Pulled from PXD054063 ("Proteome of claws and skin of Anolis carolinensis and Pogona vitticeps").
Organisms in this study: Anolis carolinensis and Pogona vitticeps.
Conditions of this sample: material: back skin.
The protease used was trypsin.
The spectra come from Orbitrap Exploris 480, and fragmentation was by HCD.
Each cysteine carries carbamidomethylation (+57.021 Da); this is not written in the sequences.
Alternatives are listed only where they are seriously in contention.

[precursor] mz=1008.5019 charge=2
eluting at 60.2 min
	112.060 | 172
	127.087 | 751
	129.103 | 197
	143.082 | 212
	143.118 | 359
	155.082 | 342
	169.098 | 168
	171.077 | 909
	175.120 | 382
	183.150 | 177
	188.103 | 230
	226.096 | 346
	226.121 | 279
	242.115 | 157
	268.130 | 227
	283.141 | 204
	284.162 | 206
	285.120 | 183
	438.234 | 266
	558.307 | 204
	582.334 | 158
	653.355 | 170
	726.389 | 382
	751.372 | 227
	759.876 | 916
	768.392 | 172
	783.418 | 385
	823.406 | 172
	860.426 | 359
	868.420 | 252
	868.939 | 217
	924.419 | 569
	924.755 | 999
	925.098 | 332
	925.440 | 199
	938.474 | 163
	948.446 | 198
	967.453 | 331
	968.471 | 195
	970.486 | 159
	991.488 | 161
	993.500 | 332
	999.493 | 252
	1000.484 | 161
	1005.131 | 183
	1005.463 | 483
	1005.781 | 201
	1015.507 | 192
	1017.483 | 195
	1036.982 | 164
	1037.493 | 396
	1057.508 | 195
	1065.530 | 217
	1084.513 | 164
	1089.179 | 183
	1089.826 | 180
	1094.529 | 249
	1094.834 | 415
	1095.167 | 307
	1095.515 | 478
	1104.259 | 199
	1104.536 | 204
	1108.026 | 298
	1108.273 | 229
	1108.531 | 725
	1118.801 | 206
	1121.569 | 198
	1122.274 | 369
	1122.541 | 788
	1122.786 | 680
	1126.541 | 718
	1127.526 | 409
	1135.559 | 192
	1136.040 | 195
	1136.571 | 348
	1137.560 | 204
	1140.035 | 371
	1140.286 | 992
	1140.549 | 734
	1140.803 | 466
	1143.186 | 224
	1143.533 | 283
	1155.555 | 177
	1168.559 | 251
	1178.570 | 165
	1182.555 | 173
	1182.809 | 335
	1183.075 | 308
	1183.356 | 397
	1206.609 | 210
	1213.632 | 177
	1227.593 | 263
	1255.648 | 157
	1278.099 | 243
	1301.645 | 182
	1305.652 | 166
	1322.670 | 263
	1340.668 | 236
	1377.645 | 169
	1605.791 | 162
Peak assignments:
169.098: b2
175.120: y1
226.121: b3
558.307: y6
726.389: y8
751.372: b9
783.418: y9
860.426: y19^2
991.488: y11-NH3
999.493: parent-H2O^2
1065.530: y12
1136.571: y13
1305.652: y15-NH3
1322.670: y15
1605.791: y18-NH3
Putative peptide: PAGAPGDKGEAGPQGPAGPTGAR
Certainty: 90%
Alternatives: n/a
Mods: none
Molecular formula: C84H134N28O30
Matched intensity: 13%
Backbone bonds with an ion: 11 of 22
From protein: Collagen alpha-1(I) chain isoform X1 (COL1A1, A0A6J0TM70)
Organism: Pogona vitticeps
Observed mass: 2014.989 Da
Cleavage: one end was not made by the enzyme
Residues whose order the peaks leave open: P1-A2, P5-K8, G12-Q14, P16-A17, G18-A22